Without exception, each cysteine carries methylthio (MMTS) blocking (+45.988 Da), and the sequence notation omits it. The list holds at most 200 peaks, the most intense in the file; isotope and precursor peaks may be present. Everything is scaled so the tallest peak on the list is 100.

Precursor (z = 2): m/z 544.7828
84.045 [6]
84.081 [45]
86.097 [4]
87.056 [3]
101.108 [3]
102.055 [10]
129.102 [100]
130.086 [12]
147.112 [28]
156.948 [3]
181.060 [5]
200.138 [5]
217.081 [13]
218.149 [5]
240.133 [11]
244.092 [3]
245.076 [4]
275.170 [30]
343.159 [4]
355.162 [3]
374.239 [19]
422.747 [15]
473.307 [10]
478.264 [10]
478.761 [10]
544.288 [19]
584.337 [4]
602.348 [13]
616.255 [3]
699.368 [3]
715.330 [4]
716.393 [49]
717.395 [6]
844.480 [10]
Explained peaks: imm. E-H2O at 84.045, imm. K-NH3 at 84.081, imm. N at 87.056, imm. K at 101.108, imm. E at 102.055, y1-H2O+ at 129.102, y1-NH3+ at 130.086, y1+ at 147.112, y2-H2O+ at 200.138, a2+ at 217.081, y2+ at 218.149, NE internal at 244.092, b2+ at 245.076, y3+ at 275.170, NEV internal at 343.159, b3-H2O+ at 355.162, y4+ at 374.239, y8++ at 422.747, y5+ at 473.307, y9-H2O++ at 478.264, y6-H2O+ at 584.337, y6+ at 602.348, b5+ at 616.255, y7-NH3+ at 699.368, b6+ at 715.330, y7+ at 716.393, y7+ isotope at 717.395, y8+ at 844.480
Call: DEKNEVVGAK, high, 99%
Elemental formula: C45H77N13O18 | Theoretical neutral mass: 1087.5510 Da | Precursor error: +0.1 ppm | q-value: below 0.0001 | Protein match: Squalene epoxidase ERG1 (ERG1, P32476) | Residues: 180-189 | Neutral mass: 1087.551 Da

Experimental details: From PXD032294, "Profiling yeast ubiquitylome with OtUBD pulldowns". In terms of species, the sample is from Saccharomyces cerevisiae. Sample conditions: material: whole cell lysate, affinity pulldown eluate; medium: YPD; time: mid-exponential phase. The protein sample was treated with trypsin for digestion. Spectra were acquired on Q Exactive.